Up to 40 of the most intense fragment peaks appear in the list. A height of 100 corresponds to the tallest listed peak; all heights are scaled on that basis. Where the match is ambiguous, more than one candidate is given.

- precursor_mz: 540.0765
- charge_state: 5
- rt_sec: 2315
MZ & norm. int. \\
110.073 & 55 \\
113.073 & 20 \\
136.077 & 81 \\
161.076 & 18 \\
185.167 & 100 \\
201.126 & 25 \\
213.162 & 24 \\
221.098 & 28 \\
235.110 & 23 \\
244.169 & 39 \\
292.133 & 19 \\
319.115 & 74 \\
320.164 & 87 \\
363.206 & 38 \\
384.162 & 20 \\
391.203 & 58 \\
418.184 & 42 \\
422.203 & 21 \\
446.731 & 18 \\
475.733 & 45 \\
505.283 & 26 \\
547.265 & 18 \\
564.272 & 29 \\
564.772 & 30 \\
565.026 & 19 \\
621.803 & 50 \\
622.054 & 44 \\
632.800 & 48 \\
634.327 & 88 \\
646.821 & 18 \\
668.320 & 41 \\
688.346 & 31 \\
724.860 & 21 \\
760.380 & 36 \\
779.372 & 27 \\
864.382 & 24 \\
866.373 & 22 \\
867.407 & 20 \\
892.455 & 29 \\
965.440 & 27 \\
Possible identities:
* LVDIAHENDAVAIAHGSTGHGNDQVR 90%
Elemental formula: C112H178N38O40
Precursor mass error: +14.8 ppm
Neutral mass: 2695.346 Da
Peak annotations: imm(H) at 110.07 | a2 at 185.17 | b2 at 213.16 | y12^3+ at 422.20 | b8^2+ at 446.73 | y11^2+ at 564.27 | y11^2+ isotope at 564.77 | y12^2+ at 632.80 | y13^2+ at 668.32 | y6 at 688.35 | y14^2+ at 724.86 | y15^2+ at 760.38 | b8 at 892.46

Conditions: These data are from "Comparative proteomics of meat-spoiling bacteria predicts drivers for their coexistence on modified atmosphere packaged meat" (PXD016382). Experimental condition: material: bacterial cells; medium: meat simulation medium; time: exponential growth phase. Digestion enzyme: trypsin. Instrument: Q Exactive HF-X (fragmentation by HCD).